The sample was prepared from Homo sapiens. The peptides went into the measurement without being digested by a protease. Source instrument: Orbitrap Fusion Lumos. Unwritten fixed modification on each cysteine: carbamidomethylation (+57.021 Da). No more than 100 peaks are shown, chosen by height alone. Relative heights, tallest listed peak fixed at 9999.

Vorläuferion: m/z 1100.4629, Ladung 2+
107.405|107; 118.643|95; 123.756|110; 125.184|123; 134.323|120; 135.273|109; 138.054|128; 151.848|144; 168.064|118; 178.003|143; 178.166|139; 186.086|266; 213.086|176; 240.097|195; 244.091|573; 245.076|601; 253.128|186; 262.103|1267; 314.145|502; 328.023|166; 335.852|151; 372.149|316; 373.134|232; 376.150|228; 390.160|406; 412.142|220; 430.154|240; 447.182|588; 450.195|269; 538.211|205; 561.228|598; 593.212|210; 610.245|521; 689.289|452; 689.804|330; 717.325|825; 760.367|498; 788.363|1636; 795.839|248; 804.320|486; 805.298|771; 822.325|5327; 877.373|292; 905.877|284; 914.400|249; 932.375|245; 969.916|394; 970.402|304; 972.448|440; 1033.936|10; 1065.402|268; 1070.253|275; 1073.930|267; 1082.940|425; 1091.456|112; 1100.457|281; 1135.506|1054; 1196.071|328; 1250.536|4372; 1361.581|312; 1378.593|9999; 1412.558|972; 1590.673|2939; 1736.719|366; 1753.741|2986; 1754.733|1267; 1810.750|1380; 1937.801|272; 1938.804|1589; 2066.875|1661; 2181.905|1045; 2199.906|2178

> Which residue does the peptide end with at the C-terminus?
Aspartate (D).

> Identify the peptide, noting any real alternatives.
SSGSQGGRAPSYDQPDYGQQD - 99%

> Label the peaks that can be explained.
186.086,QG internal
213.086,PD internal
244.091,y2-H2O
245.076,y2-NH3
262.103,y2
314.145,GQQ internal
372.149,y3-H2O
373.134,y3-NH3
376.150,PDY internal
390.160,y3
430.154,b5-NH3
447.182,b5
561.228,b7
610.245,y5
689.289,PDYGQQ internal
689.804,b14++
717.325,b8
760.367,a9
788.363,b9
795.839,b16++
804.320,y7-H2O
805.298,y7-NH3
822.325,y7
877.373,b17++
905.877,b18++
932.375,y8-H2O
969.916,b19++
972.448,b11
1033.936,b20++
1065.402,y9
1091.456,p-H2O++
1100.457,p++
1135.506,b12
1250.536,b13
1378.593,b14
1412.558,y12
1590.673,b16
1736.719,b17-NH3
1753.741,b17
1754.733,b17 isotope
1810.750,b18
1938.804,b19
2066.875,b20
2199.906,p

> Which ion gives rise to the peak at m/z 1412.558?
m/z 1412.558: y12, the last 12 residues (PSYDQPDYGQQD), charge 1+.

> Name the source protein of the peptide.
TATA-binding protein-associated factor 2N (TAF15, Q92804), residues 94 to 114.